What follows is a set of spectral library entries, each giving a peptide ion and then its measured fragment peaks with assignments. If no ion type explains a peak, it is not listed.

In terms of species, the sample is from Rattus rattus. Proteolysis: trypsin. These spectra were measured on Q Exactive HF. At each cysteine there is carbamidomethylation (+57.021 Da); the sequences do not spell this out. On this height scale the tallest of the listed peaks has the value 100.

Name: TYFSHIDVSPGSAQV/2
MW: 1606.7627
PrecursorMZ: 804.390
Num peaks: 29
120.0805 39 immonium F
127.0861 13 int(PG-CO)
131.0811 16 int(SA-CO)
136.0756 27 immonium Y
155.0818 69 int(PG)
159.0759 18 int(SA)
200.1026 29 int(AQ)
224.1027 31 int(SPG-H2O)
228.1347 100 y2-H2O
229.1182 52 y2-NH3
237.1239 70 a2
242.1132 58 int(SPG)
246.1449 16 y2
265.1183 19 b2
300.1551 16 y3-NH3
311.1371 12 int(YF)
313.1505 17 int(PGSA)
441.2120 18 int(PGSAQ)
453.2088 15 int(SHID)
558.2877 32 y6
608.2833 38 a5
618.2643 24 b5-H2O
636.2791 40 b5
749.3618 37 b6
864.3879 57 b7
963.4658 31 b8
1032.4874 29 b9-H2O
1050.4865 40 b9
1273.5758 16 b12-H2O
Confidence: firm

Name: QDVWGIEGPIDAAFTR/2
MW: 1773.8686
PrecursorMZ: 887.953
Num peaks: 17
159.0917 50 immonium W
175.1180 14 y1
226.0821 20 b2-H2O
244.0905 76 b2
325.1515 21 b3-H2O
343.1628 58 b3
494.2736 17 y4
512.2214 15 b4-NH3
565.3119 100 y5
569.2410 18 b5-NH3
680.3411 22 y6
890.4793 37 y8
947.4962 76 y9
1058.5170 22 y10-H2O
1076.5415 54 y10
1246.6438 57 y12
1432.7189 29 y13
Confidence: good